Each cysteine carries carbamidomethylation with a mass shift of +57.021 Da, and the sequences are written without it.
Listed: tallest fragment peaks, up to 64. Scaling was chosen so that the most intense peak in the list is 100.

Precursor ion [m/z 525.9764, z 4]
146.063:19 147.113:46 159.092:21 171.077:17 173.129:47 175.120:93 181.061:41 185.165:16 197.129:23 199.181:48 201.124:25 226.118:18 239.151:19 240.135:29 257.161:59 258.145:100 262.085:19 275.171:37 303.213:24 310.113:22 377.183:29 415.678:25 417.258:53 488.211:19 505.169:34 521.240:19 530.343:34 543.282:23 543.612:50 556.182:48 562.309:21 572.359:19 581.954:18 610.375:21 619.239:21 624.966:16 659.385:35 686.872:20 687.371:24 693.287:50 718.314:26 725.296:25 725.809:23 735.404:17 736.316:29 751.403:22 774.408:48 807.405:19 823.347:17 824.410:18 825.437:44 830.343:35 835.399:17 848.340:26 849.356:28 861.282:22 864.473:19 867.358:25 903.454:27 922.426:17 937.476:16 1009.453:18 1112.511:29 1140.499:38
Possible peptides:
1) MSERDFTVSSMHGDMDQK (0.90)
Elemental formula: C84H133N25O32S3 | Calculated mass: 2099.8711 Da | Backbone bonds with an ion: 8 of 17 | Stretches of unproven order: M1-D5, F6-T7, V8-S10, G13-D14, M15-D16
Peak assignments: 147.11 (y_1), 275.17 (y_2), 521.24 (y_4), 693.29 (y_6), 830.34 (y_7), 415.68 (y_7²⁺), 619.24 (b_5), 867.36 (b_7), 1140.50 (b_10), 257.16 (y_2-H2O), 258.15 (y_2-NH3), 849.36 (b_7-H2O), 1112.51 (a_10), 310.11 (HGD internal), 488.21 (SERD internal)

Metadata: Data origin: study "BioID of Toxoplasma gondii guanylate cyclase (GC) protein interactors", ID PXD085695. Species of origin: Toxoplasma gondii RH. The sample: strain: RH; material: tachyzoites (purified from human foreskin fibroblasts); treatment: biotin 160 µM; time: 18 h; medium: D10 medium on human foreskin fibroblasts; extract: streptavidin pull-down of biotinylated proteins, on-bead trypsin digest. The digesting enzyme was trypsin. Mass spectrometer: Q Exactive.